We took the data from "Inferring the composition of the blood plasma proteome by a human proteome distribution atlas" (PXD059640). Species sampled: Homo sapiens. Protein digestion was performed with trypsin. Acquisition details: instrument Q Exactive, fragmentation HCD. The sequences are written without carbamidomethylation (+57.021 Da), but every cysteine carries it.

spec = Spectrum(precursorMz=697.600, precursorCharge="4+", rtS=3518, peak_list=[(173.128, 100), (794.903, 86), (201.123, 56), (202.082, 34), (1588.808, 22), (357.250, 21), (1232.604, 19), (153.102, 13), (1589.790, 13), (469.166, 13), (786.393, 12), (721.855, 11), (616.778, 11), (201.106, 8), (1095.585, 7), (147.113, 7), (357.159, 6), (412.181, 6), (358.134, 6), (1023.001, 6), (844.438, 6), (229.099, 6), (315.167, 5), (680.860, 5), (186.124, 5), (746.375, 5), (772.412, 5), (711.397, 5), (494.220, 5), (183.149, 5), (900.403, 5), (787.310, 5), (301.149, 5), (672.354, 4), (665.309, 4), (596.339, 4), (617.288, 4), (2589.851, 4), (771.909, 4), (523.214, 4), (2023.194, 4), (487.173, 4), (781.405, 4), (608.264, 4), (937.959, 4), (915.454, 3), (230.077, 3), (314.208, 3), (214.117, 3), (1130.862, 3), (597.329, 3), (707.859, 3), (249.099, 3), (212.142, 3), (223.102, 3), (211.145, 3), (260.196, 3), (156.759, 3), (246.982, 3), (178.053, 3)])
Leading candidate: SLLSNVEGDNAVPMQHNNRPT[+27.9949]QPLK
Probability: 0.75
Alternatives: nothing close
Observed mass: 2786.371 Da
Annotated peaks: y1 at 147.11, a2 at 173.13, internal PL-28 at 183.15, internal NV-28 at 186.12, internal PM-28 at 201.11, b2 at 201.12, internal SN at 202.08, internal PL at 211.15, internal NV at 214.12, internal PM at 229.10, internal DN at 230.08, y2 at 260.20, internal SNV at 301.15, b3 at 314.21, internal LSN at 315.17, internal PMQ at 357.16, y3 at 357.25, internal GDNA at 358.13, internal PMQH at 494.22, b6-18 at 596.34, b6-17 at 597.33, internal PMQHN at 608.26, y11-17^2 at 672.35, y11^2 at 680.86, y6 at 711.40, y12^2 at 746.38, y13-17^2 at 786.39, y13^2 at 794.90, y14^2 at 844.44, b9 at 915.45, y18^2 at 1023.00, y9 at 1095.59, y13 at 1588.81